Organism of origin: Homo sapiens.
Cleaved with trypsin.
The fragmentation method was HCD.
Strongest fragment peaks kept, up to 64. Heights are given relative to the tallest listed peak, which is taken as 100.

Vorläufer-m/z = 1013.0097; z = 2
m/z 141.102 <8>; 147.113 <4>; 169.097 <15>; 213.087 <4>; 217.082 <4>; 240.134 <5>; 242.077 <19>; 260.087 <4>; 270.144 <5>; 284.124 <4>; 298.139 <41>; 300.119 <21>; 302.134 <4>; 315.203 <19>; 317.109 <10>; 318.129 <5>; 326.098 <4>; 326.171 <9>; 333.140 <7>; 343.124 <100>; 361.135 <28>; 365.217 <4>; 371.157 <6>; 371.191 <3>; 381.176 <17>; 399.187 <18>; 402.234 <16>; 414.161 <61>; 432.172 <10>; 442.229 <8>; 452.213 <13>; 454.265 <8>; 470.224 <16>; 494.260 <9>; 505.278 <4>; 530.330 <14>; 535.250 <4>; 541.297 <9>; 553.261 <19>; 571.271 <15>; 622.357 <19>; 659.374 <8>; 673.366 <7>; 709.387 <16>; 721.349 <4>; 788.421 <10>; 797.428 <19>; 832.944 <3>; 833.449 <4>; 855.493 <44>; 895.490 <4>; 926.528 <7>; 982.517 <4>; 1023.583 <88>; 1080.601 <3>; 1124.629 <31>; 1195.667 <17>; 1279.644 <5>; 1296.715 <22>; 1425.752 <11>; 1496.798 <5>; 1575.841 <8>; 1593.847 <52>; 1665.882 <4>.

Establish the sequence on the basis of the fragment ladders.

Precursor (2+) at m/z 1013.0097: neutral mass 2024.005 Da.

Stepping through the y ions from the C-terminus, beginning from water plus a proton (19.018):
y1 147.113: +128.095 = K
y3 315.203: +168.090 = possibly A + P
y4 402.234: +87.031 = S
y5 530.330: +128.096 = K
y6 659.374: +129.044 = E
y8 855.493: +196.119 = possibly P + V
y9 926.528: +71.035 = A
y10 1023.583: +97.055 = P
y11 1124.629: +101.046 = T
y12 1195.667: +71.038 = A
y13 1296.715: +101.048 = T
y14 1425.752: +129.037 = E
y15 1496.798: +71.046 = A
y16 1593.847: +97.049 = P
Last y ion to whole peptide (MH+): 431.17 = a gap that this step does not resolve

b ladder, read from the N-terminal end, beginning with a proton (1.007):
b2 260.087: +259.080 = possibly C(+57.02) + V, or M + Q
b3 361.135: +101.048 = T
b4 432.172: +71.037 = A

These steps get as far as {259.080}TAPAETATPA{196.119}EKS{168.090}K, leaving the gaps open.

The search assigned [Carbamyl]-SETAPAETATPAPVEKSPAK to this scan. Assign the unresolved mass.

259.080: [Carbamyl]-SE, 259.080 by calculation
196.119: PV, 196.121 by calculation
168.090: PA, 168.090 by calculation
Its calculated mass is 2024.006 Da, and the precursor gives 2024.005.

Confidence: confident
Annotated peaks: 141.10 = int(AP-CO) | 147.11 = y1 | 169.10 = int(AP) | 240.13 = int(APA) | 242.08 = b2-H2O | 260.09 = b2 | 270.14 = int(TAP) | 284.12 = int(ETA-H2O) | 298.14 = int(PAE) | 302.13 = int(ETA) | 315.20 = y3 | 326.17 = int(PVE) | 333.14 = a3 | 343.12 = b3-H2O | 361.14 = b3 | 365.22 = int(PAPV) | 371.19 = int(TATP) | 399.19 = int(ETAP) | 402.23 = y4 | 414.16 = b4-H2O | 432.17 = b4 | 442.23 = int(EKSP) | 454.27 = int(PVEK) | 470.22 = int(PAETA) | 494.26 = int(PAPVE) | 530.33 = y5 | 541.30 = int(PVEKS) | 571.27 = int(PAETAT) | 622.36 = int(PAPVEK) | 659.37 = y6 | 788.42 = y16-H2O(2+) | 797.43 = y16(2+) | 832.94 = y17(2+) | 833.45 = y17(2+)+i | 855.49 = y8 | 926.53 = y9 | 1023.58 = y10 | 1124.63 = y11 | 1195.67 = y12 | 1296.72 = y13 | 1425.75 = y14 | 1496.80 = y15 | 1575.84 = y16-H2O | 1593.85 = y16